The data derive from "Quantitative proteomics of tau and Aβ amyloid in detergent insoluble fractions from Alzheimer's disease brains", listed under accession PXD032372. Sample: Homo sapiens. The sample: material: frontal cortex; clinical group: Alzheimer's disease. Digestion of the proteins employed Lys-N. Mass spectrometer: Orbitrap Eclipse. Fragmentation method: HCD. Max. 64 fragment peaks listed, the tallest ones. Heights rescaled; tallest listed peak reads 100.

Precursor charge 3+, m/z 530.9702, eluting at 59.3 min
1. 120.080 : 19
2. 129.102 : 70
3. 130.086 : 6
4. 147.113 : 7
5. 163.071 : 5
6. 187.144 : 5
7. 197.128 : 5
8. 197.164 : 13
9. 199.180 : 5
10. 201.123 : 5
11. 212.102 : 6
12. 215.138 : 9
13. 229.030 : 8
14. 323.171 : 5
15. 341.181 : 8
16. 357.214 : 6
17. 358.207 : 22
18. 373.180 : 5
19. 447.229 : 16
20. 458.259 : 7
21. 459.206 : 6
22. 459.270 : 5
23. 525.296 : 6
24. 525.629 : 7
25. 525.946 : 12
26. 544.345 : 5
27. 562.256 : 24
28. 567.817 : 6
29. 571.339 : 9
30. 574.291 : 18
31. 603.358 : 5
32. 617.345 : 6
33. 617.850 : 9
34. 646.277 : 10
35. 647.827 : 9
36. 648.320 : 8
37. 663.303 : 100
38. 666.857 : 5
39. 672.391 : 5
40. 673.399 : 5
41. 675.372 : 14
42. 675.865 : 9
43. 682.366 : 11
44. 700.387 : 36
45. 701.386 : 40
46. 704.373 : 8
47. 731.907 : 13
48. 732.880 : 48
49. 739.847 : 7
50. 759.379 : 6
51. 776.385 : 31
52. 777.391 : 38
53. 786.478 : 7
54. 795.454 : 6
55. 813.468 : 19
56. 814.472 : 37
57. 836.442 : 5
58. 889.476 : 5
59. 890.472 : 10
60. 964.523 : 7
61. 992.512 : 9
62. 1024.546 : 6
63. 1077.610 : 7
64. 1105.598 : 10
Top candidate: KLDFLRPYTVPNK
P(correct): 99%
Formula: C75H119N19O19
Intensity explained: 24%
Protein match: Proteasome subunit beta type-7 (PSMB7, Q99436)
Position in protein: 225-237
Neutral mass: 1589.889 Da
Stretches of unproven order: F4-T9, P11-N12
Ions assigned:
1. 120.080 : 19 [Imm-F]
2. 129.102 : 70 [y1-H2O]
3. 130.086 : 6 [y1-NH3]
4. 147.113 : 7 [y1]
5. 163.071 : 5 [n/a]
6. 187.144 : 5 [n/a]
7. 197.128 : 5 [n/a]
8. 197.164 : 13 [n/a]
9. 199.180 : 5 [n/a]
10. 201.123 : 5 [n/a]
11. 212.102 : 6 [n/a]
12. 215.138 : 9 [n/a]
13. 229.030 : 8 [n/a]
14. 323.171 : 5 [n/a]
15. 341.181 : 8 [y3-NH3]
16. 357.214 : 6 [b3]
17. 358.207 : 22 [y3]
18. 373.180 : 5 [n/a]
19. 447.229 : 16 [n/a]
20. 458.259 : 7 [n/a]
21. 459.206 : 6 [n/a]
22. 459.270 : 5 [n/a]
23. 525.296 : 6 [precursor-NH3^3+]
24. 525.629 : 7 [precursor-NH3^3+ isotope]
25. 525.946 : 12 [n/a]
26. 544.345 : 5 [n/a]
27. 562.256 : 24 [n/a]
28. 567.817 : 6 [b9^2+]
29. 571.339 : 9 [n/a]
30. 574.291 : 18 [n/a]
31. 603.358 : 5 [n/a]
32. 617.345 : 6 [b10^2+]
33. 617.850 : 9 [y10^2+]
34. 646.277 : 10 [n/a]
35. 647.827 : 9 [n/a]
36. 648.320 : 8 [n/a]
37. 663.303 : 100 [n/a]
38. 666.857 : 5 [y11-NH3^2+]
39. 672.391 : 5 [n/a]
40. 673.399 : 5 [n/a]
41. 675.372 : 14 [y11^2+]
42. 675.865 : 9 [n/a]
43. 682.366 : 11 [n/a]
44. 700.387 : 36 [n/a]
45. 701.386 : 40 [n/a]
46. 704.373 : 8 [y6-NH3]
47. 731.907 : 13 [y12^2+]
48. 732.880 : 48 [n/a]
49. 739.847 : 7 [n/a]
50. 759.379 : 6 [n/a]
51. 776.385 : 31 [n/a]
52. 777.391 : 38 [n/a]
53. 786.478 : 7 [n/a]
54. 795.454 : 6 [n/a]
55. 813.468 : 19 [n/a]
56. 814.472 : 37 [n/a]
57. 836.442 : 5 [n/a]
58. 889.476 : 5 [n/a]
59. 890.472 : 10 [n/a]
60. 964.523 : 7 [n/a]
61. 992.512 : 9 [n/a]
62. 1024.546 : 6 [n/a]
63. 1077.610 : 7 [n/a]
64. 1105.598 : 10 [n/a]
Probably co-isolated: KIDTIEIITDRQSG/3 at m/z 530.29, with y2 163.071, y4 447.229, b4 458.259, y5 562.256, y6 663.303, b6 700.387, y7 776.385, b7 813.468, y8 889.476